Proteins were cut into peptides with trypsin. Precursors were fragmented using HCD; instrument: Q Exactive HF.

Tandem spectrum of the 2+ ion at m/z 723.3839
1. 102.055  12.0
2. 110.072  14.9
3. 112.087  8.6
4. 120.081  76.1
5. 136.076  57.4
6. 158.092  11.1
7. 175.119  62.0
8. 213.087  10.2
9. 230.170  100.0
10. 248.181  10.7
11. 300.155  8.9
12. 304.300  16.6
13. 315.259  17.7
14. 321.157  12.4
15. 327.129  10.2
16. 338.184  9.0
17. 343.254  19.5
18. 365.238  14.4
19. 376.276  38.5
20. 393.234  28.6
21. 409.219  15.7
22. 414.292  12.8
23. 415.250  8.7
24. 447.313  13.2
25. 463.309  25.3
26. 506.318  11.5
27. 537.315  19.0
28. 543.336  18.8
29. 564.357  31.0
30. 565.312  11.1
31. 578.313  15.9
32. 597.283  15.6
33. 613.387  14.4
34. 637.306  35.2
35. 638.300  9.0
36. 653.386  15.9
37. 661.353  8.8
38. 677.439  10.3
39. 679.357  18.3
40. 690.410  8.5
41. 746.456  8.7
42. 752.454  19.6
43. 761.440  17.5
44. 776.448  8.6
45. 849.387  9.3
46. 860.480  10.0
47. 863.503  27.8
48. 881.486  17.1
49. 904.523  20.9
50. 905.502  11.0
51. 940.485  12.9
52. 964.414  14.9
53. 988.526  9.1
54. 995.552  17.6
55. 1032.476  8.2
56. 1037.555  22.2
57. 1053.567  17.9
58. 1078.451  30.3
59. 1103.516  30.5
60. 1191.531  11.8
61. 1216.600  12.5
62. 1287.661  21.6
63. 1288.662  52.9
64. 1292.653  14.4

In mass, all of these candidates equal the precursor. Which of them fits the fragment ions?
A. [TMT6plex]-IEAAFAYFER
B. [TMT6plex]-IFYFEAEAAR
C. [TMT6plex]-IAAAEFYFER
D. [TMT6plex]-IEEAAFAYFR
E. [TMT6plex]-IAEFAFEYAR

Select E ([TMT6plex]-IAEFAFEYAR).

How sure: 98%
Assignments: 175.119 [y1], 409.219 [y3], 1032.476 [y8], 1103.516 [y9], 343.254 [b1], 414.292 [b2], 543.336 [b3], 690.410 [b4], 761.440 [b5], 1037.555 [b7], 158.092 [y1-NH3], 315.259 [a1], 102.055 [imm(E)], 112.087 [imm(R-NH3)], 120.081 [imm(F)], 136.076 [imm(Y)], 230.170 [cleaved tag]
Likely also present: [TMT6plex]-YIFVENLYR (2+, m/z 723.41): 338.184 [y2], 506.318 [b2], 565.312 [y4], 653.386 [b3], 752.454 [b4], 940.485 [y7], 1053.567 [y8]